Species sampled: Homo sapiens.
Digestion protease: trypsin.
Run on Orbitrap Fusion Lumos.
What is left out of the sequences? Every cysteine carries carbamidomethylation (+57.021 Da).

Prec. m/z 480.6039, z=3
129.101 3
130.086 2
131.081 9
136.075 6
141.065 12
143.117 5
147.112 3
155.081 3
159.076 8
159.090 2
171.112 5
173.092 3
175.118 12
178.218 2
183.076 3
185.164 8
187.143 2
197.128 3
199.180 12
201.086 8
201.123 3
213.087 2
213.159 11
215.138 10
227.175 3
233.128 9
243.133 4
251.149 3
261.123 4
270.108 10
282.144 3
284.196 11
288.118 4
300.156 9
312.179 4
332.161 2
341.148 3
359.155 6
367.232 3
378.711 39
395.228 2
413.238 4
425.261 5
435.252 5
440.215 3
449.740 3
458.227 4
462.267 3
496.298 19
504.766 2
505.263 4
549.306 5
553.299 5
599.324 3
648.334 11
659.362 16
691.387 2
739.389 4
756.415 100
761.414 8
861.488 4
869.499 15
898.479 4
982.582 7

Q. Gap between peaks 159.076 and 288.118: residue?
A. The residue matching the gap of 129.042 is glutamate (E), residue mass 129.043.

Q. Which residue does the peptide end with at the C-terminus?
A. R, arginine.

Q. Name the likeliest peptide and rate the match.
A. GTEAVIIPYALHR
Certainty: firm

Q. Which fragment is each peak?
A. a2 (131.081); immonium Y (136.075); b2-H2O (141.065); AV-CO internal (143.117); b2 (159.076); AV internal (171.112); EA-CO internal (173.092); y1 (175.118); EA-H2O internal (183.076); VI-CO internal (185.164); II-CO internal (199.180); EA internal (201.086); VI internal (213.159); II internal (227.175); PY-CO internal (233.128); LH internal (251.149); PY internal (261.123); b3-H2O (270.108); EAV-H2O internal (282.144); AVI internal (284.196); b3 (288.118); EAV internal (300.156); y2 (312.179); PYA internal (332.161); b4-H2O (341.148); b4 (359.155); y6++ (378.711); EAVI internal (413.238); y3 (425.261); y7++ (435.252); b5-H2O (440.215); b5 (458.227); y4 (496.298); b6-H2O (553.299); y5 (659.362); y6-NH3 (739.389); y6 (756.415); y7 (869.499); y8 (982.582)

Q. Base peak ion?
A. The signal at m/z 756.415 corresponds to y6, namely the last 6 residues (PYALHR), charge 1+.

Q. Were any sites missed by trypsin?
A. There are none.

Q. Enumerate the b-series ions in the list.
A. b2, b3, b4 and b5.